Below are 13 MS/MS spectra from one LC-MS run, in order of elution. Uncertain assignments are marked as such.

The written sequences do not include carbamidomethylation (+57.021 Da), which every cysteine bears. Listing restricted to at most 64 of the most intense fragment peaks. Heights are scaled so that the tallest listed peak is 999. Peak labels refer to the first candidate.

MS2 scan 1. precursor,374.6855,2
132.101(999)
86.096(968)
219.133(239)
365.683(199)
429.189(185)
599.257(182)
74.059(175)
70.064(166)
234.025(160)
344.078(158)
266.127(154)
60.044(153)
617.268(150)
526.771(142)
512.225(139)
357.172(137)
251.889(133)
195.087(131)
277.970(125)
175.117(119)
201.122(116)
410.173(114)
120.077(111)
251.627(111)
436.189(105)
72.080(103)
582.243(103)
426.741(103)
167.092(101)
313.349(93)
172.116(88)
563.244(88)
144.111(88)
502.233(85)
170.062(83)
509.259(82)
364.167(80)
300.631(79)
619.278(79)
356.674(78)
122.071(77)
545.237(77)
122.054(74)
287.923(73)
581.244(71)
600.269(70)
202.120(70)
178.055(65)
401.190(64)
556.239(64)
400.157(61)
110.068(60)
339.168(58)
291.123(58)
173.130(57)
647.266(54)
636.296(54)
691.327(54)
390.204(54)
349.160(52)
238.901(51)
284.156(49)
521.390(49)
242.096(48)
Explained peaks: 132.101 = y1+, 219.133 = y2+, 691.327 = y6+, 195.087 = b2+, 266.127 = b3+, 429.189 = b4+, 617.268 = b6+, 201.122 = y2-H2O+, 512.225 = b5-H2O+, 599.257 = b6-H2O+, 167.092 = a2+, 401.190 = a4+, 365.683 = precursor-H2O++, 60.044 = imm S, 74.059 = imm T, 86.096 = imm L/I
Possible peptides:
#1 GHAYTSL (0.98)

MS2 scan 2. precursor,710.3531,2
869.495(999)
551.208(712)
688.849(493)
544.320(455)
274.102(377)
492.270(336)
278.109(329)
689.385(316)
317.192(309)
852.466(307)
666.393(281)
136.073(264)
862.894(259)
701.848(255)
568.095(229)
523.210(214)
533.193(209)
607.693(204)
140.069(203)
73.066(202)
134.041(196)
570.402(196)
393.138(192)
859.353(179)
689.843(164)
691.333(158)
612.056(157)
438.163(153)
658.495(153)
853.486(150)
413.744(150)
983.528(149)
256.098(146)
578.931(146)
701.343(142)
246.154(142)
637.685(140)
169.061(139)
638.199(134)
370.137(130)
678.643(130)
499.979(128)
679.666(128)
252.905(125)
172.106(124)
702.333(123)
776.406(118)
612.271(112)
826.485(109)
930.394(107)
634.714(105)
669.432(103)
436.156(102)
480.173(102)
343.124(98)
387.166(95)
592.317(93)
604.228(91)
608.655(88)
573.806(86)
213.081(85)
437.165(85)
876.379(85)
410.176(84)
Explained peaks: 246.154 = y2+, 317.192 = y3+, 544.320 = y6+, 869.495 = y9+, 983.528 = y10+, 492.270 = y10++, 573.806 = y11++, 274.102 = b3+, 437.165 = b4+, 551.208 = b5+, 876.379 = b8+, 852.466 = y9-NH3+, 533.193 = b5-H2O+, 859.353 = b8-NH3+, 930.394 = b9-NH3+, 523.210 = a5+, 701.343 = precursor-H2O++, 393.138 = int(DYN), 480.173 = int(SDYN), 136.073 = imm Y
Possible peptides:
#1 ASDYNPGK[Carbamyl]AGVAAR (0.35)

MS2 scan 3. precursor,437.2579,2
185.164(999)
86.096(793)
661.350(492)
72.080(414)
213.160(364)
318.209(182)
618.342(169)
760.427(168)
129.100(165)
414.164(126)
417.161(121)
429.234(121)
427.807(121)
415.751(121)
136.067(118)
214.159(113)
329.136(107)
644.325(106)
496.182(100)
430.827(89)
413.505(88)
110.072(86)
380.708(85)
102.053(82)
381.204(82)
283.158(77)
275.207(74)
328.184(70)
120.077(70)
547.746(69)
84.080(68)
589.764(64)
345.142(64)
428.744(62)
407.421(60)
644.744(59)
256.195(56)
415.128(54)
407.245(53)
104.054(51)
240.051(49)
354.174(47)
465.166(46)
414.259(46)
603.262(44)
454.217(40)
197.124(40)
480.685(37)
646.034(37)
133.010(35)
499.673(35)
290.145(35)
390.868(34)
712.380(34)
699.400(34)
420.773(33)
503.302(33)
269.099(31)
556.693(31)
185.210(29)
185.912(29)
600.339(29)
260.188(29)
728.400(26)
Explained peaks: 318.209 = y2+, 661.350 = y5+, 760.427 = y6+, 380.708 = y6++, 213.160 = b2+, 328.184 = b3+, 129.100 = y1-H2O+, 644.325 = y5-NH3+, 185.164 = a2+, 428.744 = precursor-NH3++, 72.080 = imm V, 84.080 = imm K-NH3, 86.096 = imm L/I
Possible peptides:
#1 LVDDLK[Carbamyl]K (0.75)
#2 LVDDLKK[Carbamyl] (0.10)

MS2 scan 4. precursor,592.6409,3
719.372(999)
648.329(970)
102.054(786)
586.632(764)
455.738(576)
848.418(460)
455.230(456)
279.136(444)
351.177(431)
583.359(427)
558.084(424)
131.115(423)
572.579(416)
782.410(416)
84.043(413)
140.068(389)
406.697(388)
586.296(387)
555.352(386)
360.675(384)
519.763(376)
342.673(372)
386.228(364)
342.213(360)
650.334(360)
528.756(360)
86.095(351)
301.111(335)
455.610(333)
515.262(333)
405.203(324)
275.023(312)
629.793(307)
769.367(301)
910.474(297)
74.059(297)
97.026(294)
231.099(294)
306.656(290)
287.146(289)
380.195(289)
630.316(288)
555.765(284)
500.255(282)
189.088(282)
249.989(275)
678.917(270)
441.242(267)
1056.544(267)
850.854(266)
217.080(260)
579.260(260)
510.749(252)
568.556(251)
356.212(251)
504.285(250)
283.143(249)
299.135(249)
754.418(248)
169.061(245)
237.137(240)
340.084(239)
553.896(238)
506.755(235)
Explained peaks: 504.285 = y4+, 648.329 = y6+, 719.372 = y7+, 848.418 = y8+, 583.359 = b5+, 356.212 = b6++, 1056.544 = b9+, 630.316 = y6-H2O+, 351.177 = y7-H2O++, 910.474 = b8-NH3+, 455.738 = b8-NH3++, 519.763 = b9-H2O++, 555.765 = b10-NH3++, 586.296 = precursor-H2O+++, 586.632 = precursor-NH3+++, 74.059 = imm T, 86.095 = imm L/I, 102.054 = imm E
Possible peptides:
#1 LREALQDTEAGSTVER selected as M+1 (0.80)

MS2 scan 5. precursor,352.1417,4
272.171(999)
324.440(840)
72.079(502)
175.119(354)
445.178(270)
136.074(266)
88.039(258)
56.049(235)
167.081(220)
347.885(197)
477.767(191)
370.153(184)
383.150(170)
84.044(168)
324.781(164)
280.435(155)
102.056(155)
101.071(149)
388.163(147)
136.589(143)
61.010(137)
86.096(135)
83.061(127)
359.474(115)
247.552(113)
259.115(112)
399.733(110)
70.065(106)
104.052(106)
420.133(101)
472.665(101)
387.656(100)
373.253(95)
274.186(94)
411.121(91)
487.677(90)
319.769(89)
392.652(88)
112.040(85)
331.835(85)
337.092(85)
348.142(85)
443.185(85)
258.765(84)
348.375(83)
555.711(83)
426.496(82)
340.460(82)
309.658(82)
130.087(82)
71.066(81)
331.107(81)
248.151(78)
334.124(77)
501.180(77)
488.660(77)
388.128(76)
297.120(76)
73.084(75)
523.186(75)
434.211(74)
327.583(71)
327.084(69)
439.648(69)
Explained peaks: 175.119 = y1+, 272.171 = y2+, 136.589 = y2++, 387.656 = y6++, 388.163 = b4+, 501.180 = y8-NH3++, 370.153 = b4-H2O+, 101.071 = a1+, 347.885 = precursor-NH3++++, 70.065 = imm P, 72.079 = imm V, 84.044 = imm E-H2O, 88.039 = imm D, 102.056 = imm E, 104.052 = imm M, 136.074 = imm Y, 73.084 = imm V isotope
Possible peptides:
#1 QMAGEDVSYDPR + a calcium ion in place of two protons (+37.947 Da) (site open) (0.30)

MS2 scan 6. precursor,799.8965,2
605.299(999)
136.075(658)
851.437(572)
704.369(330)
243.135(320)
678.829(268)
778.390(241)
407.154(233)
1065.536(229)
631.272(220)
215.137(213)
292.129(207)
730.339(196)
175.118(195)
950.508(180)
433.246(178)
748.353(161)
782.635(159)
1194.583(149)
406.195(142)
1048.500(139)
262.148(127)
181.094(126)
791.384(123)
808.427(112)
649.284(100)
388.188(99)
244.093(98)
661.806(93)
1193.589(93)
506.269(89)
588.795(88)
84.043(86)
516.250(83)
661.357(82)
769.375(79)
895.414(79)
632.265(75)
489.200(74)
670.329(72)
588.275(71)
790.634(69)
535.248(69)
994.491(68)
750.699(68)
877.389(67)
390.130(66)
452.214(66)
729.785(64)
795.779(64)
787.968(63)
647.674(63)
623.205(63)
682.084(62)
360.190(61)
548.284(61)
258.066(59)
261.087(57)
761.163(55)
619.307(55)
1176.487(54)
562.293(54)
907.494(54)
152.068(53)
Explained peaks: 175.118 = y1+, 262.148 = y2+, 433.246 = y3+, 548.284 = y4+, 605.299 = y5+, 704.369 = y6+, 851.437 = y7+, 950.508 = y8+, 1065.536 = y9+, 1193.589 = y10+, 678.829 = y11++, 243.135 = b2+, 406.195 = b3+, 649.284 = b5+, 748.353 = b6+, 895.414 = b7+, 994.491 = b8+, 588.275 = y5-NH3+, 1048.500 = y9-NH3+, 588.795 = y10-NH3++, 670.329 = y11-NH3++, 388.188 = b3-H2O+, 516.250 = b4-H2O+, 631.272 = b5-H2O+, 632.265 = b5-NH3+, 730.339 = b6-H2O+, 215.137 = a2+, 791.384 = precursor-NH3++, 244.093 = int(QD), 292.129 = int(YQ), 407.154 = int(YQD), 136.075 = imm Y
Possible peptides:
#1 ELYQDVFVGDK[Carbamyl]SR (0.90)

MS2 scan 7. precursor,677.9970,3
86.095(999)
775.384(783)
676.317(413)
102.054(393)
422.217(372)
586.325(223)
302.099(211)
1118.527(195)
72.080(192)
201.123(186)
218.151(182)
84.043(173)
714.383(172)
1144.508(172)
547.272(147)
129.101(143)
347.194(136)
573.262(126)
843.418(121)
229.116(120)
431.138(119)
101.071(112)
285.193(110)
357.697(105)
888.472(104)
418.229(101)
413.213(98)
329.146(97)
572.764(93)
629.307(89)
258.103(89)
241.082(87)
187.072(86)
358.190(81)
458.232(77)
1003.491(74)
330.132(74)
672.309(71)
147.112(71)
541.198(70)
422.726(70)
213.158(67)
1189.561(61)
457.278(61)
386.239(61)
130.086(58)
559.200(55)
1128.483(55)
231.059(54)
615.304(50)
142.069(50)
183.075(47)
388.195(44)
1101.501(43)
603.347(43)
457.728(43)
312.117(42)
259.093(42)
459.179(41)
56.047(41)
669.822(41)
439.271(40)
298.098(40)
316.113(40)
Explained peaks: 147.112 = y1+, 218.151 = y2+, 347.194 = y3+, 418.229 = y4+, 547.272 = y5+, 676.317 = y6+, 775.384 = y7+, 388.195 = y7++, 888.472 = y8+, 1003.491 = y9+, 1118.527 = y10+, 1189.561 = y11+, 285.193 = b2+, 386.239 = b3+, 457.278 = b4+, 586.325 = b5+, 714.383 = b6+, 357.697 = b6++, 843.418 = b7+, 422.217 = b7++, 457.728 = b8++, 1144.508 = b10+, 572.764 = b10++, 629.307 = b11++, 130.086 = y1-NH3+, 201.123 = y2-NH3+, 1101.501 = y10-NH3+, 439.271 = b4-H2O+, 413.213 = b7-H2O++, 669.822 = b12-H2O++, 129.101 = a1+, 672.309 = precursor-NH3+++, 187.072 = int(AD), 241.082 = int(EE-H2O), 259.093 = int(EE), 302.099 = int(ADD), 312.117 = int(EEA-H2O), 316.113 = int(EAD), 329.146 = int(AEQ), 330.132 = int(EEA), 431.138 = int(EADD), 72.080 = imm V, 84.043 = imm E-H2O, 86.095 = imm L/I, 101.071 = imm Q, 102.054 = imm E, 573.262 = b10++ isotope
Possible peptides:
#1 [Carbamyl]-IKTAEQEADDIVEEAEAK (0.80)

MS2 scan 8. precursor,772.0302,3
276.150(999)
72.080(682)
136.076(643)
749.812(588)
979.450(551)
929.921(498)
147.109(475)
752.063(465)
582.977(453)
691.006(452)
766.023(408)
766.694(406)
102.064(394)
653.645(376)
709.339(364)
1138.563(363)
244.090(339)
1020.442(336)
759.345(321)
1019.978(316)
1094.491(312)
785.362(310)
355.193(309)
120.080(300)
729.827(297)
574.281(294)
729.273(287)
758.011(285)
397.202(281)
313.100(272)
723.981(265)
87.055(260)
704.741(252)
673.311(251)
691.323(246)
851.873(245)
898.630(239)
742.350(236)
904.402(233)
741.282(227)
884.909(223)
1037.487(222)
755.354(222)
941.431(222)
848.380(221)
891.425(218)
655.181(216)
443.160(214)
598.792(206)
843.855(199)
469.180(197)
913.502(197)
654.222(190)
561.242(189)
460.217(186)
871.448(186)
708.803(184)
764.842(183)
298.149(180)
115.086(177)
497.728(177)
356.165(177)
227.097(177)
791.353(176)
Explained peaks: nothing assigned
Possible peptides: unidentified

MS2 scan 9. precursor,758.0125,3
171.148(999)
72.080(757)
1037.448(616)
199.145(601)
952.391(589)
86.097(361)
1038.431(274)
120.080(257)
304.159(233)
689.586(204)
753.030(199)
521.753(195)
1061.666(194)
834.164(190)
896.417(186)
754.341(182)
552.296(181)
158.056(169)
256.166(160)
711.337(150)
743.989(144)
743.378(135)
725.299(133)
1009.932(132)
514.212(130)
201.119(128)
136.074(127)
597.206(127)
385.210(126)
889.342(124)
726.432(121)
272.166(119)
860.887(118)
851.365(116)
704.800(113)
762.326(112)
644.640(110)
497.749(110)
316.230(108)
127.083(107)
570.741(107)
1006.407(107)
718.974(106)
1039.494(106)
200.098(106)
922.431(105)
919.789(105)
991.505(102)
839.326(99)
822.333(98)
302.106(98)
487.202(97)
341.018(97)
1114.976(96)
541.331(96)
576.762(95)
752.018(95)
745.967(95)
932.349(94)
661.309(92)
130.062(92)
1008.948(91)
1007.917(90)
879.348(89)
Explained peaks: nothing assigned
Possible peptides: unassigned

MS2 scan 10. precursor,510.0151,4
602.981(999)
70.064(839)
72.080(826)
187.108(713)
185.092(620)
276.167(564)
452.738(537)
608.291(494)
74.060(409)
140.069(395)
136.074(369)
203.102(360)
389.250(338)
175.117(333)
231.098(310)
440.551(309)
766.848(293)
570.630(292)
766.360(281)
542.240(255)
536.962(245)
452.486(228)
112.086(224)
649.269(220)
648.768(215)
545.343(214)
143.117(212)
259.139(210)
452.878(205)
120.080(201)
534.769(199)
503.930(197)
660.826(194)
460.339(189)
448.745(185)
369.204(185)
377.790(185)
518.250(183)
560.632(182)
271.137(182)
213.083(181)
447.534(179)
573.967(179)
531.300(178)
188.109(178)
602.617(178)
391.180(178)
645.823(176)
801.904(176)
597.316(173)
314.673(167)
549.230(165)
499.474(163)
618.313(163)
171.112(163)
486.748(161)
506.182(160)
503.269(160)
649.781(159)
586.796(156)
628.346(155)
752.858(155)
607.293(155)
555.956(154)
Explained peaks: 175.117 = y1+, 276.167 = y2+, 389.250 = y3+, 545.343 = y5+, 542.240 = y9++, 503.269 = y13+++, 536.962 = y14+++, 570.630 = y15+++, 602.981 = y16+++, 231.098 = b2+, 259.139 = y2-NH3+, 766.360 = b14-H2O++, 203.102 = a2+, 70.064 = imm P, 72.080 = imm V, 74.060 = imm T, 112.086 = imm R-NH3, 136.074 = imm Y
Possible peptides:
#1 ETPTTIVVLHAYEGVLTR with a calcium ion in place of two protons (+37.947 Da); the site is not settled (0.90)

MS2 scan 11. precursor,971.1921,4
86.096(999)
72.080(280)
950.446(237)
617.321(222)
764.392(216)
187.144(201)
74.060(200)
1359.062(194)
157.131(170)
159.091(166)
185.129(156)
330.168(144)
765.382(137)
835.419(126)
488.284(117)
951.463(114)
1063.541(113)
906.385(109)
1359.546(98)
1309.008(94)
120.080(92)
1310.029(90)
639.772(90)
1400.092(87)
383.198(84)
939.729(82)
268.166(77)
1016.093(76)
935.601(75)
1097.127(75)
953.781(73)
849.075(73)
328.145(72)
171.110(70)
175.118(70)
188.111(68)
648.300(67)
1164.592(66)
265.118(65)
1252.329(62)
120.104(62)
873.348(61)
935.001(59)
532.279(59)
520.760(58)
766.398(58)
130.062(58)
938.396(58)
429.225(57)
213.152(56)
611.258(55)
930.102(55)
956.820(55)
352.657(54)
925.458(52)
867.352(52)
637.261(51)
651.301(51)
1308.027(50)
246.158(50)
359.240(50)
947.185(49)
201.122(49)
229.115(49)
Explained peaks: 175.118 = y1+, 246.158 = y2+, 359.240 = y3+, 488.284 = y4+, 617.321 = y5+, 764.392 = y6+, 835.419 = y7+, 950.446 = y8+, 1063.541 = y9+, 532.279 = y9++, 1164.592 = y10+, 185.129 = b2+, 1309.008 = b23++, 939.729 = b25+++, 1400.092 = b25-H2O++, 157.131 = a2+, 201.122 = int(VT), 330.168 = int(TLD), 72.080 = imm V, 74.060 = imm T, 86.096 = imm L/I, 120.080 = imm F, 159.091 = imm W
Possible peptides:
#1 IAAAADDHGVFLWCDM[Oxidation]EDHETTDVTLDAFEELAR selected as M+2 (0.85)

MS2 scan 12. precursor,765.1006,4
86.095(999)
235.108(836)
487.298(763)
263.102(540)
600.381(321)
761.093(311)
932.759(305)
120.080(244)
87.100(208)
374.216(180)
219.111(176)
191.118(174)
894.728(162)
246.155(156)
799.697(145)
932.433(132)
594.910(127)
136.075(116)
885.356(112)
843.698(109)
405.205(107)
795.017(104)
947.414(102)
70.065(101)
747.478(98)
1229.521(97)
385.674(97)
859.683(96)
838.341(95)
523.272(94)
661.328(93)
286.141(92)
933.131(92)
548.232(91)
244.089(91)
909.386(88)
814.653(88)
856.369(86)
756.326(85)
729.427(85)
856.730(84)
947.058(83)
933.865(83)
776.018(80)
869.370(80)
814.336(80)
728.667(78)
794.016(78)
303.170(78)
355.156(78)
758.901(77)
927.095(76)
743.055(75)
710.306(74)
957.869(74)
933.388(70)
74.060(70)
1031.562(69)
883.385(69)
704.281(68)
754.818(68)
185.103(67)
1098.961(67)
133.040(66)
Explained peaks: 246.155 = y2+, 374.216 = y3+, 487.298 = y4+, 600.381 = y5+, 729.427 = y6+, 1031.562 = y9+, 799.697 = y20+++, 894.728 = y23+++, 932.433 = y24+++, 263.102 = b2+, 548.232 = b5+, 661.328 = b6+, 1229.521 = b21++, 1098.961 = b19-H2O++, 235.108 = a2+, 286.141 = int(LDG), 70.065 = imm P, 74.060 = imm T, 86.095 = imm L/I, 120.080 = imm F, 136.075 = imm Y, 87.100 = imm L/I isotope
Possible peptides:
#1 DFLDGLPEALEEYHDMITSNEILQAR + a calcium ion in place of two protons (+37.947 Da) (site open) (0.40)

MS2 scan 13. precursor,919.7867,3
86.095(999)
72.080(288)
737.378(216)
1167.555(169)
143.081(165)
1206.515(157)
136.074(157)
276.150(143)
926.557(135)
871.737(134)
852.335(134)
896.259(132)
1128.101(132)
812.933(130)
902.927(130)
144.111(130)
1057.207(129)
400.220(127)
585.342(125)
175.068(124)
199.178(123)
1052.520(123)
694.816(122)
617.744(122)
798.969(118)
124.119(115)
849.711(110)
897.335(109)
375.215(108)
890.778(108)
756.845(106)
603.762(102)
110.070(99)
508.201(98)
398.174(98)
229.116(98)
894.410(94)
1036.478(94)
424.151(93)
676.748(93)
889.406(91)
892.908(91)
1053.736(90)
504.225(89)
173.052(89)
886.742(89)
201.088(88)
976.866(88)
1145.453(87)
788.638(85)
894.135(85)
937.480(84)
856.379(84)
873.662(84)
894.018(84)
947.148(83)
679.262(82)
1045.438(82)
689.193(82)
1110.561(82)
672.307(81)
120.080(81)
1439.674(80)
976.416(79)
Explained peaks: 276.150 = y2+, 375.215 = y3+, 737.378 = y6+, 937.480 = y8+, 1052.520 = y9+, 1167.555 = y10+, 229.116 = b2+, 400.220 = b3+, 1206.515 = b10+, 603.762 = b10++, 694.816 = b12-H2O++, 72.080 = imm V, 86.095 = imm L/I, 120.080 = imm F, 136.074 = imm Y
Possible peptides:
#1 DLK[Carbamyl]DEYVENGLSAIDDSLSQFVEK (0.35)

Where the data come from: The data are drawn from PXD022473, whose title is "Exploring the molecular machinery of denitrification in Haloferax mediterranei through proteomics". organism=Haloferax mediterranei ATCC 33500. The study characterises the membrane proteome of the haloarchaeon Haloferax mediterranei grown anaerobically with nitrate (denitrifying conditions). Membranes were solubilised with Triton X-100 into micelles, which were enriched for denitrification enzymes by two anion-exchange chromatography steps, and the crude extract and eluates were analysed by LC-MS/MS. Digestion: trypsin. Fragmentation used: CID.